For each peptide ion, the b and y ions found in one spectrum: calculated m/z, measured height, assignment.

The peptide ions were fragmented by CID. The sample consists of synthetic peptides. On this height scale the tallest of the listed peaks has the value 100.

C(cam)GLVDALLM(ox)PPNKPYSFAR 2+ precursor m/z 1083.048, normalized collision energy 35
331.143 1 (b3+)
393.224 1 (y3+)
430.212 1 (b4+)
480.257 1 (y4+)
540.285 1 (y9++)
545.239 3 (b5+)
588.812 2 (y10++)
616.276 1 (b6+)
643.320 1 (y5+)
662.329 1 (y11++)
713.365 1 (b13++)
729.360 4 (b7+)
740.373 12 (y6+)
775.413 2 (y13++)
810.932 9 (y14++)
842.444 8 (b8+)
843.423 4 (b15++)
868.445 5 (y15++)
868.468 5 (y7+)
917.980 2 (y16++)
960.473 1 (b17++)
974.522 2 (y17++)
982.510 3 (y8+)
989.479 14 (b9+)
1079.563 1 (y9+)
1086.532 1 (b10+)
1176.616 100 (y10+)
1183.585 1 (b11+)
1297.628 1 (b12+)
1323.651 12 (y11+)
1425.723 1 (b13+)
1436.735 7 (y12+)
1522.776 1 (b14+)
1549.820 2 (y13+)
1620.857 2 (y14+)
1685.839 1 (b15+)
1735.884 1 (y15+)
1772.871 1 (b16+)
1834.952 1 (y16+)
1919.939 1 (b17+)
1948.036 1 (y17+)
1990.977 1 (b18+)

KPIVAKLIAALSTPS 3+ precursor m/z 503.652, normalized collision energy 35
203.103 23 (y2+)
226.155 1 (b2+)
255.176 1 (b5++)
304.150 2 (y3+)
319.223 1 (b6++)
339.239 1 (b3+)
375.765 1 (b7++)
391.182 2 (y4+)
432.307 3 (b8++)
438.307 2 (b4+)
503.345 1 (b10++)
504.266 1 (y5+)
509.345 1 (b5+)
559.887 10 (b11++)
575.304 1 (y6+)
603.403 9 (b12++)
637.440 4 (b6+)
642.400 1 (y13++)
646.341 6 (y7+)
653.926 100 (b13++)
690.927 1 (y14++)
702.453 1 (b14++)
750.524 1 (b7+)
759.425 1 (y8+)
863.608 1 (b8+)
872.509 1 (y9+)
934.645 1 (b9+)
1005.682 1 (b10+)
1071.641 1 (y11+)
1118.766 1 (b11+)

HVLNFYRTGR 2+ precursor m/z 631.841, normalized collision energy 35
232.140 7 (y2+)
237.135 100 (b2+)
306.169 1 (b5++)
333.188 40 (y3+)
350.219 11 (b3+)
400.214 2 (y6++)
457.236 18 (y7++)
464.262 13 (b4+)
465.751 3 (b7++)
489.289 10 (y4+)
513.778 71 (y8++)
516.275 12 (b8++)
544.785 11 (b9++)
563.312 58 (y9++)
611.330 40 (b5+)
652.353 14 (y5+)
774.393 14 (b6+)
799.421 24 (y6+)
913.464 31 (y7+)
930.494 26 (b7+)
1026.548 79 (y8+)
1031.542 12 (b8+)
1088.564 33 (b9+)
1125.616 10 (y9+)

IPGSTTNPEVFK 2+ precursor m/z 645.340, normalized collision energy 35
211.144 1 (b2+)
268.166 1 (b3+)
294.181 4 (y2+)
355.198 1 (b4+)
367.198 1 (y6++)
393.250 2 (y3+)
417.721 1 (y7++)
456.245 1 (b5+)
468.245 1 (y8++)
511.761 1 (y9++)
522.292 1 (y4+)
540.272 1 (y10++)
557.293 1 (b6+)
588.798 100 (y11++)
619.345 8 (y5+)
671.336 2 (b7+)
733.388 4 (y6+)
768.389 1 (b8+)
834.436 6 (y7+)
897.431 3 (b9+)
935.483 5 (y8+)
996.500 4 (b10+)
1022.515 4 (y9+)
1079.537 13 (y10+)
1143.568 2 (b11+)
1176.589 3 (y11+)

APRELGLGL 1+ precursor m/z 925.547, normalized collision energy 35
302.207 1 (y3+)
325.198 6 (b3+)
359.229 1 (y4+)
454.241 8 (b4+)
472.313 1 (y5+)
567.325 6 (b5+)
601.356 1 (y6+)
624.346 6 (b6+)
737.430 12 (b7+)
757.457 100 (y7+)
794.452 24 (b8+)
854.509 9 (y8+)

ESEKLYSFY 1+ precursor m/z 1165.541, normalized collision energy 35
329.150 1 (y2+)
346.124 1 (b3+)
416.182 1 (y3+)
474.219 10 (b4+)
579.245 1 (y4+)
587.304 23 (b5+)
692.329 3 (y5+)
750.367 59 (b6+)
820.424 18 (y6+)
837.399 34 (b7+)
949.467 13 (y7+)
984.467 100 (b8+)
1036.499 7 (y8+)

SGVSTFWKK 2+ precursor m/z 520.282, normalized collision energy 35
147.113 1 (y1+)
244.129 13 (b3+)
275.208 6 (y2+)
304.681 1 (y4++)
331.161 5 (b4+)
355.205 1 (y5++)
398.721 16 (y6++)
432.209 1 (b5+)
447.229 1 (b8++)
448.255 38 (y7++)
461.287 13 (y3+)
476.766 21 (y8++)
579.277 3 (b6+)
608.355 20 (y4+)
709.403 28 (y5+)
765.357 6 (b7+)
796.435 100 (y6+)
893.452 6 (b8+)
895.504 6 (y7+)
952.525 1 (y8+)

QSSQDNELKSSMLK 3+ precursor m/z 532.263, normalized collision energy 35
147.113 1 (y1+)
196.122 1 (y3++)
216.098 6 (b2+)
260.197 1 (y2+)
283.154 1 (y5++)
303.130 8 (b3+)
347.202 8 (y6++)
391.237 2 (y3+)
403.744 25 (y7++)
431.188 1 (b4+)
468.265 7 (y8++)
478.269 5 (y4+)
515.744 31 (b9++)
525.287 52 (y9++)
546.215 3 (b5+)
559.260 1 (b10++)
565.301 13 (y5+)
582.800 100 (y10++)
646.829 19 (y11++)
660.258 3 (b6+)
668.296 4 (b12++)
690.345 33 (y12++)
693.396 5 (y6+)
724.838 5 (b13++)
733.861 9 (y13++)
789.301 12 (b7+)
806.480 2 (y7+)
902.385 1 (b8+)
935.523 1 (y8+)
1030.480 1 (b9+)
1049.566 1 (y9+)
1292.651 1 (y11+)

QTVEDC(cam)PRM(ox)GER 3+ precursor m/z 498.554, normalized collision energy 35
175.119 1 (y1+)
230.114 3 (b2+)
254.613 1 (y4++)
304.162 1 (y2+)
329.182 1 (b3+)
332.663 1 (y5++)
361.183 1 (y3+)
381.190 20 (y6++)
458.225 1 (b4+)
461.205 51 (y7++)
508.218 1 (y4+)
518.719 100 (y8++)
573.251 3 (b5+)
583.240 64 (y9++)
632.774 32 (y10++)
660.271 1 (b11++)
683.298 3 (y11++)
830.335 1 (b7+)
986.436 1 (b8+)